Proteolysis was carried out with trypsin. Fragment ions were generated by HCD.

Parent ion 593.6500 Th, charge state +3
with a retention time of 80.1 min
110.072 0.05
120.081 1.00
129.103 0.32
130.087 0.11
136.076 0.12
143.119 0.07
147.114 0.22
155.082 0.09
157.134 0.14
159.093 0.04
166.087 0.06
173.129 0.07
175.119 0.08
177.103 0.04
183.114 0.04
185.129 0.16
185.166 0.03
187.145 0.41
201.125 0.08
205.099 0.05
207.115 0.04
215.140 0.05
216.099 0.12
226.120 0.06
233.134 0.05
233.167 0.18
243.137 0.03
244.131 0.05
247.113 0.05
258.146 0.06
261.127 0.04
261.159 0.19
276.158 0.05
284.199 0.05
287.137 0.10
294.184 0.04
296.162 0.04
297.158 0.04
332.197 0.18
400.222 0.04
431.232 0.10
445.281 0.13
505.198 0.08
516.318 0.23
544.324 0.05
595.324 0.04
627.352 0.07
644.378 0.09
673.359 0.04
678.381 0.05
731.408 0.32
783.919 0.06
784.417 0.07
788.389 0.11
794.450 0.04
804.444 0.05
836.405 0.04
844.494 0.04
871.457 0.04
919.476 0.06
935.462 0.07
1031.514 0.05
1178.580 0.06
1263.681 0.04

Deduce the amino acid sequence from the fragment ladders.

Precursor m/z 593.6500, charge 3+, neutral mass 1777.928 Da.

y ladder, starting at 19.018 for water plus a proton, read from the C-terminus:
y1 147.114: +128.096 = K
y2 261.159: +114.045 = N
y3 332.197: +71.038 = A
y4 445.281: +113.084 = L/I
y5 516.318: +71.037 = A
y6 644.378: +128.060 = Q
y7 731.408: +87.030 = S
y8 844.494: +113.086 = L/I
The gap from the last y ion to the whole peptide (MH+) is 934.44, which corresponds to an unresolved gap

b series, read from the N-terminus, starting from a proton (1.007):
b2 185.129: +184.122 = a gap that fits A + L/I (order open)
b3 284.199: +99.070 = V
b4 431.232: +147.033 = M(+15.99)
b5 544.324: +113.092 = L/I
b6 673.359: +129.035 = E
b7 788.389: +115.030 = D
b8 935.462: +147.073 = F

Result: [184.122]VM(ox)LEDFLSQALANK, incomplete where a mass is shown. Any L could be I.

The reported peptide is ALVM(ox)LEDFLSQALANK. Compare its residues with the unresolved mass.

AL accounts for the 184.122 gap (calc. 184.121).
Whole peptide: calculated 1777.928 Da, measured 1777.928.

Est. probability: 99%
Matched peaks:
mz,ion
120.081,imm. F
129.103,y1-H2O
731.408,y7
516.318,y5
147.114,y1
261.159,y2
332.197,y3
185.129,b2
157.134,a2
445.281,y4
216.099,SQ internal
130.087,y1-NH3
788.389,b7
431.232,b4
287.137,SQA internal
644.378,y6
505.198,M(ox)LED internal
201.125,LS internal
627.352,y6-NH3
935.462,b8
173.129,LS-CO internal
284.199,b3
247.113,VM(ox) internal
244.131,y2-NH3
544.324,b5
215.140,LE-CO internal
233.134,M(ox)L-CO internal
673.359,b6
183.114,LS-H2O internal
844.494,y8
261.127,M(ox)L internal
871.457,b8-CH4SO
400.222,LSQA internal
243.137,LE internal